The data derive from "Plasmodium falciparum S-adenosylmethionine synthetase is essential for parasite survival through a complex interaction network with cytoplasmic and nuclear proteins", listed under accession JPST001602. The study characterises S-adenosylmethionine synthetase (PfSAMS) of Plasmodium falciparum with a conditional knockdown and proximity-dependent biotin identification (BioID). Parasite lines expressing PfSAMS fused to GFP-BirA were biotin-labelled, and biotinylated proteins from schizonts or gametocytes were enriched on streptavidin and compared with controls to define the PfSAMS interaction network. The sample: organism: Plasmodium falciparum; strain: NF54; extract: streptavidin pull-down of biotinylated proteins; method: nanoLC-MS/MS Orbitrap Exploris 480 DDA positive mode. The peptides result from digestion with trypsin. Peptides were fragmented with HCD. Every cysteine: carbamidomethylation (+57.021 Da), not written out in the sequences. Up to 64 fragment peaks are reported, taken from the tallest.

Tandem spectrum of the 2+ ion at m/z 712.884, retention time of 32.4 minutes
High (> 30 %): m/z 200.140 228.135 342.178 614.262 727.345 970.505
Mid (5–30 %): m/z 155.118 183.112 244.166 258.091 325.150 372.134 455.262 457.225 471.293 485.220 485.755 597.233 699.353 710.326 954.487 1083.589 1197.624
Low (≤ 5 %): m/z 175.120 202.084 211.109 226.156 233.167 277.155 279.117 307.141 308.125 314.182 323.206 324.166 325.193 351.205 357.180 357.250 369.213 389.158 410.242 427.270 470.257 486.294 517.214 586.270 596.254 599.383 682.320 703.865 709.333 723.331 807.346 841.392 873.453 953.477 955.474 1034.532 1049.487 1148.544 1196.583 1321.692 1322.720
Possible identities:
* NINIPCNIEIPK 99%
Molecular formula: C62H105N17O19S
Theoretical neutral mass: 1423.7493 Da
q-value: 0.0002
Residues whose order the peaks leave open: N1-I2, C6-N7, P11-K12
Fragment annotation: 200.140 = a2; 211.109 = b2-NH3; 226.156 = y2-H2O; 228.135 = b2; 244.166 = y2; 258.091 = int(PC); 314.182 = a3; 324.166 = b3-H2O; 325.150 = b3-NH3; 342.178 = b3; 357.180 = int(NIE); 357.250 = y3; 372.134 = int(PCN); 427.270 = a4; 455.262 = b4; 485.220 = int(NIPC); 485.755 = y8^2+; 486.294 = y4; 599.383 = y5; 614.262 = int(PCNIE); 727.345 = int(PCNIEI); 873.453 = y7; 953.477 = y8-NH3; 970.505 = y8; 1083.589 = y9; 1197.624 = y10